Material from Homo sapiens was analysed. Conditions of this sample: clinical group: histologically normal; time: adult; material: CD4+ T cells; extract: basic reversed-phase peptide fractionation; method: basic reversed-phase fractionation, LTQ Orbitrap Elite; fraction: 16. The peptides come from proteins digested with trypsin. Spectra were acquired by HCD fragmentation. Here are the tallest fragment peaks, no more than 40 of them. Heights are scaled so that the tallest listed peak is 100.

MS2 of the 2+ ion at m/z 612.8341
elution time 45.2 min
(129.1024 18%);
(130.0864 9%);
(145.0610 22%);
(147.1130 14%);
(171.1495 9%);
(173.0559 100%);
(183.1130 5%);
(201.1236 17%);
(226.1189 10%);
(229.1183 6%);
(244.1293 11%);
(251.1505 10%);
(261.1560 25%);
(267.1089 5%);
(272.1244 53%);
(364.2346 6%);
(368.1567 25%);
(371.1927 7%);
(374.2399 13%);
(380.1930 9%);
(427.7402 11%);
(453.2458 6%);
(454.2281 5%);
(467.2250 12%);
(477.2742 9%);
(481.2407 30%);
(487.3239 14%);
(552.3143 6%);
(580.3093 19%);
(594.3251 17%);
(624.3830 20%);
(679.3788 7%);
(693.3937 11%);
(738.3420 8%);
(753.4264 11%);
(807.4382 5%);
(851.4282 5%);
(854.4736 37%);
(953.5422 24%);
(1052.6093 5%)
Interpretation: [Carbamyl]-EVVTEHLINK
P(correct): 0.99
Elemental formula: C53H89N15O18; Mass error: +2.2 ppm; Explained intensity: 85%; Cleavages seen: 9 of 9; Protein's organism: Homo sapiens
Matched peaks: y1-H2O = 129.1024, y1-NH3 = 130.0864, a1 = 145.0610, y1 = 147.1130, b1 = 173.0559, internal VT-H2O = 183.1130, internal VT = 201.1236, a2 = 244.1293, internal HL = 251.1505, y2 = 261.1560, internal EH = 267.1089, b2 = 272.1244, internal HLI = 364.2346, internal TEH = 368.1567, b3 = 371.1927, y3 = 374.2399, internal EHL = 380.1930, y7^2 = 427.7402, b4-H2O = 454.2281, internal VTEH = 467.2250, y8^2 = 477.2742, internal TEHL = 481.2407, y4 = 487.3239, y5 = 624.3830, b6 = 738.3420, y6 = 753.4264, b7 = 851.4282, y7 = 854.4736, y8 = 953.5422, y9 = 1052.6093